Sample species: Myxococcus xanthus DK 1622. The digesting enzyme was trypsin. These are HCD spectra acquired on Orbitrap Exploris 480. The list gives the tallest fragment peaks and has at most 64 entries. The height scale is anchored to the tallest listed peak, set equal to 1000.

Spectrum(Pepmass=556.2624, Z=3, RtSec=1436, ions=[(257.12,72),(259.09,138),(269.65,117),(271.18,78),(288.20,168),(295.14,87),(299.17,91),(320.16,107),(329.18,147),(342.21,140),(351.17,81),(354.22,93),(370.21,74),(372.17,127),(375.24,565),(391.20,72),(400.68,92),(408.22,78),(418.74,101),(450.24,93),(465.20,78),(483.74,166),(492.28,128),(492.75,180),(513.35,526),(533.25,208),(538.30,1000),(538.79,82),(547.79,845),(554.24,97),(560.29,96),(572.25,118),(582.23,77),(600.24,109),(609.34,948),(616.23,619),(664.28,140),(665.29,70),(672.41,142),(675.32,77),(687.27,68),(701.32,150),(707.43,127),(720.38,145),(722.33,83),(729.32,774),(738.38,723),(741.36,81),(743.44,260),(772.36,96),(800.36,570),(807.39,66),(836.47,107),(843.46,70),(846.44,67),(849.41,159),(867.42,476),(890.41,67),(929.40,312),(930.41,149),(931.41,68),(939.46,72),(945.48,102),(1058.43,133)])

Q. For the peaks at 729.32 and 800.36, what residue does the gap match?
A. gap=71.04; residue=alanine (A); residue mass=71.04

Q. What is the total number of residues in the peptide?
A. Residue count: 14.

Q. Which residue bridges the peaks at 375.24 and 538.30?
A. Gap: 163.06 | Match: tyrosine (Y) | Residue mass: 163.06

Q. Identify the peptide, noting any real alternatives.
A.
  AHYEDLAEEAYSLR (prob. 99%)

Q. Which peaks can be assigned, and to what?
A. 538.30 [y4]; 609.34 [y5]; 729.32 [b6]; 738.38 [y6]; 616.23 [b5]; 800.36 [b7]; 375.24 [y3]; 867.42 [y7]; 929.40 [b8]; 288.20 [y2]; 849.41 [y7-H2O]; 701.32 [a6]; 372.17 [b3]; 269.65 [y4++]; 772.36 [a7]; 400.68 [b7++]; 271.18 [y2-NH3]; 465.20 [b8++]

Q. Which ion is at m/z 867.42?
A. That peak, m/z 867.42, is y7: the last 7 residues (EEAYSLR), charge 1+.